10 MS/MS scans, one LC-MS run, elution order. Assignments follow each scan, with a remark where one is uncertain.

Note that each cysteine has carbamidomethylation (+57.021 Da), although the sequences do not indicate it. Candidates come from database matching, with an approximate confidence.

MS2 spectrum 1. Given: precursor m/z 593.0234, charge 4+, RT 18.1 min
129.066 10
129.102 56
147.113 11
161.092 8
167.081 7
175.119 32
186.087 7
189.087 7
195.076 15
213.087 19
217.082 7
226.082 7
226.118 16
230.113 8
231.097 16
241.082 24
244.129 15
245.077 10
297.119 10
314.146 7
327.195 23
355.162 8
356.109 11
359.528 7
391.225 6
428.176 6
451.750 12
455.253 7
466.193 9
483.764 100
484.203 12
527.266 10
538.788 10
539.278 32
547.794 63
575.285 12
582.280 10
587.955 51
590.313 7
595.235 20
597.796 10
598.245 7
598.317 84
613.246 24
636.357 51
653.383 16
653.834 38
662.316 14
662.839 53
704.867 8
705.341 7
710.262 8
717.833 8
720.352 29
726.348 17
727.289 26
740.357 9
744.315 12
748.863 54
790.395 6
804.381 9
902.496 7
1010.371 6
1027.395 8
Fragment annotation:
  175.119 y1
  186.087 QG internal
  217.082 ED-CO internal
  226.118 QP internal
  230.113 TQ internal
  231.097 a2
  241.082 b2-H2O
  244.129 DK internal
  245.077 ED internal
  314.146 QGQ internal
  327.195 y5^2
  356.109 b3-H2O
  391.225 y6^2
  428.176 b7-H2O^2
  455.253 y7^2
  483.764 y8^2
  484.203 b4-H2O
  539.278 y9-NH3^2
  547.794 y9^2
  598.317 y10^2
  613.246 b5-H2O
  636.357 y5-NH3
  653.383 y5
  653.834 y11-H2O^2
  662.839 y11^2
  720.352 y12^2
  727.289 b6-H2O
  748.863 y13^2
  804.381 y14-NH3^2
  1027.395 b9-H2O
Proposed peptide: EEDKENQGDETQGQQPPQRR
ID confidence: 0.99
Also possible: none
Modified residues: none
Elemental formula: C93H149N33O40
Precursor error: +0.2 ppm
Neutral mass: 2368.064 Da

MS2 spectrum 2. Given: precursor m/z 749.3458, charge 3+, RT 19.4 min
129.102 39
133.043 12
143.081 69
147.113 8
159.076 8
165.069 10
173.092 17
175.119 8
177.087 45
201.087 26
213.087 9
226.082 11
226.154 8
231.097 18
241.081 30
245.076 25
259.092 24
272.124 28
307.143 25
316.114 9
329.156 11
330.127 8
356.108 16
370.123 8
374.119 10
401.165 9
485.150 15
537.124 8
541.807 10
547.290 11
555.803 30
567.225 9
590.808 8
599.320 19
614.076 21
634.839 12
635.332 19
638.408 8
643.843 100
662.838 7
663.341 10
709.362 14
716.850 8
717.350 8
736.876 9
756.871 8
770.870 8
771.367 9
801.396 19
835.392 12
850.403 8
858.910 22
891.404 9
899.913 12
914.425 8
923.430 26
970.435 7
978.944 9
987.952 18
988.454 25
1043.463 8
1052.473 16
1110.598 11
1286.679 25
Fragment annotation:
  143.081 b2
  159.076 y2-H2O
  173.092 AE-CO internal
  177.087 y2
  201.087 AE internal
  213.087 DP internal
  226.154 PK internal
  231.097 TE internal
  241.081 EE-H2O internal
  245.076 ED internal
  259.092 EE internal
  272.124 b3
  316.114 DEA internal
  330.127 AEE internal
  356.108 EED-H2O internal
  374.119 EED internal
  401.165 b4
  634.839 y12-H2O^2
  635.332 y12-NH3^2
  638.408 PKRQK internal
  643.843 y12^2
  736.876 y14^2
  801.396 y15^2
  850.403 y16-NH3^2
  858.910 y16^2
  914.425 b16^2
  923.430 y17^2
  978.944 y18-H2O^2
  987.952 y18^2
  988.454 y18^2+i
  1043.463 y19-H2O^2
  1052.473 y19^2
  1286.679 y12
Proposed peptide: AAEEEDEADPKRQKTENGASA
ID confidence: 0.90
Also possible: none
Modified residues: none
Elemental formula: C89H144N28O40
Precursor error: +2.7 ppm
Neutral mass: 2245.016 Da

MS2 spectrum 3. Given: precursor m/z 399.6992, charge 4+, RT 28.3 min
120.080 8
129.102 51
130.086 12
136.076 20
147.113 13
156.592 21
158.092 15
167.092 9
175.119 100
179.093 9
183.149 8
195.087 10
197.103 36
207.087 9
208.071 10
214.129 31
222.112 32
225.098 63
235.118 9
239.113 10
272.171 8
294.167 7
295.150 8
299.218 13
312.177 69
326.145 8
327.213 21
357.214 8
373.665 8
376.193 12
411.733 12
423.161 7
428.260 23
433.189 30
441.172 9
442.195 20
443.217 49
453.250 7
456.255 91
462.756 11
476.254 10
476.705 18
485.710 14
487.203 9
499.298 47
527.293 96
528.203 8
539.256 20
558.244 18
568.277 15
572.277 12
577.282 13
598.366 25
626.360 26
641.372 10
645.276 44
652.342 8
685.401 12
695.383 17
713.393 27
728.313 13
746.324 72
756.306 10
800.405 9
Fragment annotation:
  156.592 y2^2
  158.092 y1-NH3
  175.119 y1
  197.103 b2-NH3
  207.087 SH-H2O internal
  214.129 b2
  222.112 y3^2
  225.098 SH internal
  239.113 HT internal
  294.167 y2-H2O
  295.150 y2-NH3
  299.218 a3
  312.177 y2
  326.145 SHT internal
  327.213 b3
  373.665 y6^2
  428.260 a4
  433.189 y7-H2O^2
  441.172 HTSD internal
  442.195 y7^2
  443.217 y3
  456.255 b4
  476.254 b9^2
  476.705 y8-H2O^2
  485.710 y8^2
  499.298 a5
  527.293 b5
  558.244 y4
  568.277 b11-H2O^2
  577.282 b11^2
  598.366 a6
  626.360 b6
  645.276 y5
  685.401 a7
  695.383 b7-H2O
  713.393 b7
  728.313 y6-H2O
  746.324 y6
Proposed peptide: GRLEAVSHTSDMHR
ID confidence: 0.99
Also possible: none
Modified residues: none
Elemental formula: C64H106N24O22S
Precursor error: +2.7 ppm
Neutral mass: 1594.768 Da

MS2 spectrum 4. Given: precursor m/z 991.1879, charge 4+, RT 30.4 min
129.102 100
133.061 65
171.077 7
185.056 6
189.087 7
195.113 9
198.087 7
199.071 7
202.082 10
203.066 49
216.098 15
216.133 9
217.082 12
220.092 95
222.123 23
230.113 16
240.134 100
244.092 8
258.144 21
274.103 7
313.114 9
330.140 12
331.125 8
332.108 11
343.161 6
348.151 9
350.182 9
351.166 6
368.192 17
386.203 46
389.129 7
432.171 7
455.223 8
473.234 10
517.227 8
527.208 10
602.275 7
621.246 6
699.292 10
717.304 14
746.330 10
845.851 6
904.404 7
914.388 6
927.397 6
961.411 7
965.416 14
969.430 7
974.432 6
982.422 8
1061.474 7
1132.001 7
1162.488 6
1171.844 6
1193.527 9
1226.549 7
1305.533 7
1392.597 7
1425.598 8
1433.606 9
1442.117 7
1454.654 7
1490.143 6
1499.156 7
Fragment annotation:
  133.061 y1
  171.077 TS-H2O internal
  189.087 TS internal
  198.087 QS-H2O internal
  199.071 SE-H2O internal
  202.082 y2-H2O
  203.066 y2-NH3
  216.098 QS internal
  216.133 SK internal
  217.082 SE internal
  220.092 y2
  230.113 TQ internal
  240.134 b2-H2O
  244.092 NE internal
  258.144 b2
  274.103 SEG internal
  330.140 y3-H2O
  331.125 y3-NH3
  332.108 SED internal
  343.161 NEV internal
  348.151 y3
  368.192 b3-H2O
  386.203 b3
  389.129 SEGD internal
  432.171 y4-NH3
  455.223 b4-H2O
  473.234 b4
  517.227 b9^2
  602.275 b5
  621.246 y6
  699.292 b6-H2O
  717.304 b6
  845.851 b15-H2O^2
  914.388 b8-H2O
  965.416 y9
  969.430 b17^2
  1061.474 y10-NH3
  1132.001 b20-NH3^2
  1162.488 b10
  1193.527 y11
  1305.533 y12-NH3
  1433.606 b26-NH3^2
  1442.117 b26^2
  1490.143 b27-NH3^2
Proposed peptide: EKQSEDTNTESKESDTKNEVNGTSEDIKSEGDTQSN as its M+1 isotope
ID confidence: 0.70
Also possible: EKQSEDTNTESKESDTKNEVN(deam)GTSEDIKSEGDTQSN [0.15]
Neutral mass: 3960.722 Da (M+1 peak)

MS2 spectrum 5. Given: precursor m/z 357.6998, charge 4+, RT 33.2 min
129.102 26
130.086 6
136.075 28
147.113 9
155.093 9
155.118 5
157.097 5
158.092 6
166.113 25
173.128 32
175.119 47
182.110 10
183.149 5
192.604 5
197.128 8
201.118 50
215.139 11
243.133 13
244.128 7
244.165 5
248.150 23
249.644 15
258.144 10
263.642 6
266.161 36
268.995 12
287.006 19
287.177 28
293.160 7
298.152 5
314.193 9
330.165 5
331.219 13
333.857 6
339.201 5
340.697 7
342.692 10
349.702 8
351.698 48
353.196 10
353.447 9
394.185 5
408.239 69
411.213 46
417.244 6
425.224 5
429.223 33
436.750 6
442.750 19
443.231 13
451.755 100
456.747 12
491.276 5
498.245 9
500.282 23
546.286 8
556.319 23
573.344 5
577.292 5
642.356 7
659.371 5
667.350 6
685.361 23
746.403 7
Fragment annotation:
  136.075 Imm-Y
  158.092 y1-NH3
  166.113 y2^2
  175.119 y1
  215.139 LE-CO internal
  243.133 LE internal
  248.150 b2-H2O
  263.642 b4^2
  266.161 b2
  287.177 y4^2
  298.152 b5-H2O^2
  314.193 y2-NH3
  330.165 SLE internal
  331.219 y2
  333.857 y8^3
  342.692 y5-H2O^2
  351.698 y5^2
  353.196 precursor-H2O^4
  353.447 precursor-H2O^4+i
  408.239 y6^2
  411.213 b3-H2O
  429.223 b3
  442.750 y7-H2O^2
  443.231 y3-NH3
  451.755 y7^2
  491.276 y8-H2O^2
  500.282 y8^2
  556.319 y4-NH3
  573.344 y4
  685.361 y5-NH3
Proposed peptide: HKYPSLELERR
ID confidence: 0.99
Also possible: none
Modified residues: none
Elemental formula: C63H102N20O18
Precursor error: +1.4 ppm
Neutral mass: 1426.770 Da

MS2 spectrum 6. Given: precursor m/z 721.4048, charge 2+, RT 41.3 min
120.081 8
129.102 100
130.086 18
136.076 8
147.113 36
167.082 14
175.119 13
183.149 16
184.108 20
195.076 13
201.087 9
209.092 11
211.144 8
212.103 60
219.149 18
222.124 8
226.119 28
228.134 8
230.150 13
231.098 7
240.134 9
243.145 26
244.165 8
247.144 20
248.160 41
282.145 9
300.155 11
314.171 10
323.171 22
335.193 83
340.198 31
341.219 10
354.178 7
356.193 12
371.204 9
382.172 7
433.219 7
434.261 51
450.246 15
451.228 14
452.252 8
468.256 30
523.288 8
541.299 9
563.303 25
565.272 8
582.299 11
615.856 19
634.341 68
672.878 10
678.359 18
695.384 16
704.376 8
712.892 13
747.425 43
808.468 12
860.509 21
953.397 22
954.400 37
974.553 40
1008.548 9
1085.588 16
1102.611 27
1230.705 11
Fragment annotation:
  129.102 y1-H2O
  130.086 y1-NH3
  147.113 y1
  184.108 a2
  195.076 b2-NH3
  201.087 AE internal
  212.103 b2
  228.134 NL internal
  230.150 y2-H2O
  243.145 NK internal
  248.160 y2
  282.145 AEV-H2O internal
  300.155 AEV internal
  314.171 IAE internal
  323.171 b3-NH3
  335.193 y3
  340.198 b3
  341.219 NLI internal
  356.193 QNL internal
  371.204 NKQ internal
  434.261 y4
  450.246 b4-H2O
  451.228 b4-NH3
  468.256 b4
  563.303 y5
  565.272 b5-NH3
  582.299 b5
  615.856 y11^2
  634.341 y6
  672.878 y12^2
  678.359 b6-NH3
  695.384 b6
  712.892 precursor-NH3^2
  747.425 y7
  808.468 b7
  860.509 y8
  974.553 y9
  1008.548 b9
  1085.588 y10-NH3
  1102.611 y10
  1230.705 y11
Proposed peptide: PNKQNLIAEVSTK
ID confidence: 0.99
Also possible: none
Modified residues: none
Elemental formula: C62H108N18O21
Precursor error: +1.0 ppm
Neutral mass: 1440.795 Da

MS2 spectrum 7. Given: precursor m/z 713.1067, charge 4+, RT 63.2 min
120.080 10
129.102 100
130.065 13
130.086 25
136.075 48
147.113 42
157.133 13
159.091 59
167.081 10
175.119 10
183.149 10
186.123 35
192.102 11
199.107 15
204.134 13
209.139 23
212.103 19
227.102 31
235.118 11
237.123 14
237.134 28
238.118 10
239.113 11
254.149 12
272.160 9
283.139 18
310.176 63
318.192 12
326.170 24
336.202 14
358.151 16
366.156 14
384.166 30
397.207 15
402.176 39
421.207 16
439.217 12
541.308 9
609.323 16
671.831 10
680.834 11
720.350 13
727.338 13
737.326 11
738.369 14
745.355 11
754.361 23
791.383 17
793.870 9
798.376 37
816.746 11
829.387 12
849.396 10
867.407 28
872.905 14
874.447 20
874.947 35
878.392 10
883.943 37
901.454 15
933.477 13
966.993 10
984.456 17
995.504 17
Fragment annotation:
  129.102 y1-H2O
  130.086 y1-NH3
  136.075 Imm-Y
  147.113 y1
  159.091 Imm-W
  186.123 GK internal
  199.107 PE-CO internal
  227.102 PE internal
  235.118 HP internal
  237.123 a2
  239.113 TH internal
  310.176 y2
  326.170 PEV internal
  384.166 b3-H2O
  397.207 PEVA internal
  402.176 b3
  421.207 y3-H2O
  439.217 y3
  609.323 y5
  720.350 y6-H2O
  727.338 b6
  738.369 y6
  791.383 y13^2
  798.376 b7
  816.746 y21^3
  849.396 y7-H2O
  867.407 y7
  883.943 y15^2
  933.477 y16^2
  984.456 b8
  995.504 y8
Proposed peptide: YTHPEVAWVGKSEEQLKEEGIEYK
ID confidence: 0.99
Also possible: none
Modified residues: none
Elemental formula: C129H193N31O42
Precursor error: +2.0 ppm
Neutral mass: 2848.398 Da

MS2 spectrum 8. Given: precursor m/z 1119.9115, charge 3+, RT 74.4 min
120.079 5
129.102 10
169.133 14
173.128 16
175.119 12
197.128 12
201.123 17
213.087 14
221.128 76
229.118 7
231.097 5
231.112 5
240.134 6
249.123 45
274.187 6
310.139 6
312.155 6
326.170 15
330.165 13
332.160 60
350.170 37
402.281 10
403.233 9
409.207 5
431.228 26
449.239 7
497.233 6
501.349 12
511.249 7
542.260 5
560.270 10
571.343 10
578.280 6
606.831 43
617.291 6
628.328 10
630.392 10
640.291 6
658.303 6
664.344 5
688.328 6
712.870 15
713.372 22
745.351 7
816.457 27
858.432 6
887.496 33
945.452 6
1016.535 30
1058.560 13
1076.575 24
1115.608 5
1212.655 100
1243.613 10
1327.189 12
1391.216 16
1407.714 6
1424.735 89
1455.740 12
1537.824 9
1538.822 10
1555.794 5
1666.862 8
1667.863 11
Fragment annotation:
  120.079 Imm-F
  169.133 PV-CO internal
  173.128 TV-CO internal
  175.119 y1
  197.128 PV internal
  201.123 TV internal
  213.087 PD internal
  221.128 a2
  229.118 VE internal
  231.097 TE internal
  231.112 b2-H2O
  249.123 b2
  274.187 y2
  310.139 PDP internal
  312.155 DPV internal
  326.170 IPD internal
  330.165 TVE internal
  332.160 b3-H2O
  350.170 b3
  402.281 y3
  409.207 PDPV internal
  431.228 b4-H2O
  449.239 b4
  501.349 y4
  560.270 b5-H2O
  578.280 b5
  606.831 y11^2
  617.291 b6-H2O
  630.392 y5
  664.344 y12^2
  688.328 b7-H2O
  712.870 y13^2
  713.372 y13^2+i
  745.351 b8-H2O
  816.457 y7
  858.432 b9-H2O
  887.496 y8
  1016.535 y9
  1115.608 y10
  1212.655 y11
  1407.714 y13-NH3
  1424.735 y13
  1537.824 y14
  1538.822 y14+i
  1666.862 y15
  1667.863 y15+i
Proposed peptide: TFTVEGAGLTEEQKTVEIPDPVEAGEEVKVR
ID confidence: 0.99
Also possible: none
Modified residues: none
Elemental formula: C146H237N37O53
Precursor error: +4.1 ppm
Neutral mass: 3356.713 Da

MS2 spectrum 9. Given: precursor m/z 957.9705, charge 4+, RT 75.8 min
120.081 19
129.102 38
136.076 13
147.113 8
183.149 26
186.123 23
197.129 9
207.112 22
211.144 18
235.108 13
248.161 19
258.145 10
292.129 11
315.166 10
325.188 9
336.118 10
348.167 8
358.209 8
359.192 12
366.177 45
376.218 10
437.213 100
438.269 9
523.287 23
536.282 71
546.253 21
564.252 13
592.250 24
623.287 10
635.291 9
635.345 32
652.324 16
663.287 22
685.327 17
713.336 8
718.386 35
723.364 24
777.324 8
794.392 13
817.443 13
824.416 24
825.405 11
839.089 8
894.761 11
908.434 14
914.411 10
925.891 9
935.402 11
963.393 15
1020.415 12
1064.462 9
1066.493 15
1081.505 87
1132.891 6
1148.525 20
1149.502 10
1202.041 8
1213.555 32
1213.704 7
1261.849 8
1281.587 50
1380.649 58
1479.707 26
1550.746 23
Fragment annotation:
  120.081 Imm-F
  129.102 y1-H2O
  136.076 Imm-Y
  147.113 y1
  207.112 a2
  235.108 b2
  248.161 y2
  292.129 b3
  336.118 YGD internal
  358.209 y3-H2O
  359.192 y3-NH3
  376.218 y3
  523.287 y4
  546.253 PLYGD internal
  564.252 a5
  592.250 b5
  623.287 b12^2
  635.291 a6
  652.324 y5
  663.287 b6
  723.364 y6
  777.324 b8
  794.392 y7
  908.434 y8
  963.393 b9
  1020.415 b10
  1148.525 b11
Proposed peptide: SFGYHAGGWGKPPVDETGKPLYGDVFGTNAAEFQTK
ID confidence: 0.90
Also possible: none
Modified residues: none
Elemental formula: C176H250N44O53
Precursor error: +8.1 ppm
Neutral mass: 3827.853 Da

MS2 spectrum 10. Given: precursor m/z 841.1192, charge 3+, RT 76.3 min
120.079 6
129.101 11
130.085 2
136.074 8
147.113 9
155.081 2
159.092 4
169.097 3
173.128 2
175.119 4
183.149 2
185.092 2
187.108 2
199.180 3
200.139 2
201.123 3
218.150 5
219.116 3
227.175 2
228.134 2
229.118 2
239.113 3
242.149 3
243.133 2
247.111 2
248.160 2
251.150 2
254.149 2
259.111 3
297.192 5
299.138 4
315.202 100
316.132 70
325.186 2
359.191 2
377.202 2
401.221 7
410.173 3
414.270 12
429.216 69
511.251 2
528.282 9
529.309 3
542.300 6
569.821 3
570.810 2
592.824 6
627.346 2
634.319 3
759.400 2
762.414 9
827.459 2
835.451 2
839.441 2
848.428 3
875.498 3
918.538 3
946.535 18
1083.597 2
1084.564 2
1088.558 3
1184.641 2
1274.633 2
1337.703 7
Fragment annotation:
  129.101 y1-H2O
  130.085 y1-NH3
  136.074 Imm-Y
  147.113 y1
  248.160 y2
  359.191 y3-H2O
  377.202 y3
  542.300 b9^2
  592.824 b10^2
  627.346 y5
  762.414 b6
  827.459 y7
  839.441 b16-NH3^2
  875.498 b7
  918.538 a8
  946.535 b8
  1083.597 b9
  1084.564 y10
  1184.641 b10
  1337.703 y13
Proposed peptide: RLTLYDIAHTPGVAADLSHIETK
ID confidence: 0.99
Also possible: none
Modified residues: none
Elemental formula: C112H181N31O35
Precursor error: +0.8 ppm
Neutral mass: 2520.336 Da

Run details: The origin of the sample is Homo sapiens. Ions fragmented via HCD.